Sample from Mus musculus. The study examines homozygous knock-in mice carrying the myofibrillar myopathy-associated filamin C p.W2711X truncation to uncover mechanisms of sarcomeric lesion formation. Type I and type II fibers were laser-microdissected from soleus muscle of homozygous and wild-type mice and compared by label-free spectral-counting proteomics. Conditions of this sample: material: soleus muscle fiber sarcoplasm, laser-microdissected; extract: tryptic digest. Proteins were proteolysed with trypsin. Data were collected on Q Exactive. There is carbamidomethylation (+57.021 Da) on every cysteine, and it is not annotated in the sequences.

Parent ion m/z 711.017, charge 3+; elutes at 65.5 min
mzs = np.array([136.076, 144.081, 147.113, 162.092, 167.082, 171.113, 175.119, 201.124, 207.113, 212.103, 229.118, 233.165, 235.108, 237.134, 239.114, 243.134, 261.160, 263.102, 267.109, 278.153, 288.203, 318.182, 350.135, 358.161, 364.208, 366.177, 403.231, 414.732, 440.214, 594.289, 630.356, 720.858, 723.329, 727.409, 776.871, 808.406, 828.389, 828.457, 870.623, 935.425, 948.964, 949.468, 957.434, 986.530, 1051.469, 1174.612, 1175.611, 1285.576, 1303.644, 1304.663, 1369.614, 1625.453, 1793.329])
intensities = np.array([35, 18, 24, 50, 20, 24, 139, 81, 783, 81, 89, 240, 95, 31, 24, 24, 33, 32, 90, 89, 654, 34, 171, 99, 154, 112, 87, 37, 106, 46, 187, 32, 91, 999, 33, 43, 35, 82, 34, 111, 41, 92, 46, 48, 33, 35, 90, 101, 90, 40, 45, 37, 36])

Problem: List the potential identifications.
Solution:
  SFDLEVHESTGTTPNIDIR, secure, 99%

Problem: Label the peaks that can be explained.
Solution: 175.119 [y1+] | 288.203 [y2+] | 403.231 [y3+] | 630.356 [y5+] | 727.409 [y6+] | 364.208 [y6++] | 828.457 [y7+] | 414.732 [y7++] | 986.530 [y9+] | 1174.612 [y11+] | 1303.644 [y12+] | 720.858 [y13++] | 948.964 [y17++] | 235.108 [b2+] | 350.135 [b3+] | 828.389 [b7+] | 957.434 [b8+] | 1285.576 [b12-H2O+] | 207.113 [a2+] | 201.124 [internal-DL-CO] | 212.103 [internal-PN] | 229.118 [internal-DL] | 237.134 [internal-VH] | 239.114 [internal-HE-CO] | 243.134 [internal-LE] | 263.102 [internal-FD] | 267.109 [internal-HE] | 358.161 [internal-DLE] | 366.177 [internal-EVH] | 440.214 [internal-PNID] | 949.468 [y17++ isotope]

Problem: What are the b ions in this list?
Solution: b2, b3, b7 and b8.

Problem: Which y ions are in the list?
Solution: y1, y2, y3, y5, y6, y7, y9, y11, y12, y13 and y17.